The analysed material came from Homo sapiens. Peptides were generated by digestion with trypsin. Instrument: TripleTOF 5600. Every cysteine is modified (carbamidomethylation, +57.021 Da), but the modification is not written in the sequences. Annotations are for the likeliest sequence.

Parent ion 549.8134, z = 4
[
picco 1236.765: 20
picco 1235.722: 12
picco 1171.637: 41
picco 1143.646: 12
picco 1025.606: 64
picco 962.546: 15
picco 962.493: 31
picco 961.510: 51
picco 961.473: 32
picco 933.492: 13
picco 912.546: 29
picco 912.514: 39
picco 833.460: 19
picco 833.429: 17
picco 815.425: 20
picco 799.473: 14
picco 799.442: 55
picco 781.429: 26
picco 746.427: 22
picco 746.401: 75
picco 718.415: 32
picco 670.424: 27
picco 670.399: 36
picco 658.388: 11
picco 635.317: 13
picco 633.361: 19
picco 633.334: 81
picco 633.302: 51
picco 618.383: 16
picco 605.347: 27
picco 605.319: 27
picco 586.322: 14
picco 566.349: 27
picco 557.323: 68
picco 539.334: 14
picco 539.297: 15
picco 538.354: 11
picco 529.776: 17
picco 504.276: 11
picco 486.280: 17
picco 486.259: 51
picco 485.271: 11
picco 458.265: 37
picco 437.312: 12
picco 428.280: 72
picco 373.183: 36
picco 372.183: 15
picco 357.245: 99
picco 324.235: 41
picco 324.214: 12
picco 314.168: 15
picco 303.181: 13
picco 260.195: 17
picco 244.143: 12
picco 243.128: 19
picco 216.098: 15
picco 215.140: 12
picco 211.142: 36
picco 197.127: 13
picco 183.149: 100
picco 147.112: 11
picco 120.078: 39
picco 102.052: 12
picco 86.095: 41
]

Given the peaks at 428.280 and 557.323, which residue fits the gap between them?
Gap of 129.043 observed, consistent with residue mass 129.043 for glutamate (E).

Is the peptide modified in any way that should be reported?
No reportable modification.

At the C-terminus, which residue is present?
Lysine, symbol K.

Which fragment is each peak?
147.112 = y1 +K, 260.195 = y2 +L, 357.245 = y3 +P, 428.280 = y4 +A, 557.323 = y5 +E, 670.424 = y6 +L, 799.442 = y7 +E, 912.546 = y8 +L, 1025.606 = y9 +L, 618.383 = y11 2+ +PI, 244.143 = b2 +SR, 373.183 = b3 +E, 486.259 = b4 +I, 633.334 = b5 +F, 746.427 = b6 +L, 833.460 = b7 +S, 961.510 = b8 +Q, 529.776 = b9 2+ +P, 1171.637 = b10 +I, 586.322 = b10 2+, 781.429 = y7-H2O, 815.425 = b7-H2O, 718.415 = a6, 1143.646 = a10, 183.149 = int PI-CO, 211.142 = int PI, 216.098 = int SQ, 314.168 = int LEA, 437.312 = int PILL, 566.349 = int PILLE, 86.095 = imm(L/I), 120.078 = imm(F)

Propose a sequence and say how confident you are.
{"SREIFLSQPILLELEAPLK": "99%"}

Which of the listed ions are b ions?
b2, b3, b4, b5, b6, b7, b8, b9 and b10.

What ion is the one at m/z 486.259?
The peak at m/z 486.259 is assigned to b4, which represents the first 4 residues (SREI), charge 1+.

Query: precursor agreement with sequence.
Theoretical m/z 549.8214; mass error -14.6 ppm.